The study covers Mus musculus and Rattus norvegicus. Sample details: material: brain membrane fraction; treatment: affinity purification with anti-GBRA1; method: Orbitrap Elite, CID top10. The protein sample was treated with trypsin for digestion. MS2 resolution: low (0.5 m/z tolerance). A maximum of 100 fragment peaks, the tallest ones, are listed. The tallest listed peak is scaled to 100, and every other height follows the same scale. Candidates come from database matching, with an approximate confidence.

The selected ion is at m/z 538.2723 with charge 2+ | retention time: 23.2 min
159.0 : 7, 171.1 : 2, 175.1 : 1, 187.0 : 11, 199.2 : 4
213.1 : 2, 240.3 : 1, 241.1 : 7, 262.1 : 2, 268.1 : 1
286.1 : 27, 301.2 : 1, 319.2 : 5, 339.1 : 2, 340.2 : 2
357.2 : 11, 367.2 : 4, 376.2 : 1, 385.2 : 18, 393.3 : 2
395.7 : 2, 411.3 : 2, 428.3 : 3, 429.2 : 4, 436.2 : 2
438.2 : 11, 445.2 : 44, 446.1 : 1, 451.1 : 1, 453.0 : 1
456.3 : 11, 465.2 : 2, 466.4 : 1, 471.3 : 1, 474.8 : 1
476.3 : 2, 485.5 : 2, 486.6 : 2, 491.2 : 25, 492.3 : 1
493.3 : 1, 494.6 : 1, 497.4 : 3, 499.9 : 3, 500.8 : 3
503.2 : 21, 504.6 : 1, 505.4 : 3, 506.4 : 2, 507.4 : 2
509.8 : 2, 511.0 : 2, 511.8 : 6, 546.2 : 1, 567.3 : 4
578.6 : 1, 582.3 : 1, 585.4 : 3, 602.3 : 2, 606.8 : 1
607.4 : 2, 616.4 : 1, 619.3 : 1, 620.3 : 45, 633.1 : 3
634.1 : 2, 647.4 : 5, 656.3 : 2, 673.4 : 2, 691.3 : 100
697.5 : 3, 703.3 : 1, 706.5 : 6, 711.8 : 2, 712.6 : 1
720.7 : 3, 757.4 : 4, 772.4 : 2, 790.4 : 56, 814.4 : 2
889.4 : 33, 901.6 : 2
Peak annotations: y2 at 262.1; y3 at 319.2; y4 at 491.2; y5 at 620.3; y6 at 691.3; y7 at 790.4; y7++ at 395.7; y8 at 889.4; y8++ at 445.2; b2 at 187.0; b3 at 286.1; b4 at 385.2; b5 at 456.3; b6 at 585.4; b7 at 757.4; y7-H2O at 772.4; b4-H2O at 367.2; b5-H2O at 438.2; b6-H2O at 567.3; a2 at 159.0; a4 at 357.2; a5 at 428.3; y4 M+1 at 492.3
Match: SVVVAED(cam)GSR [90%]
PTMs: carbamidomethylation on D7
Molecular formula: C43H74N14O18
Monoisotopic mass: 1074.5306 Da
Precursor mass error: -0.5 ppm
Measured neutral mass: 1074.530 Da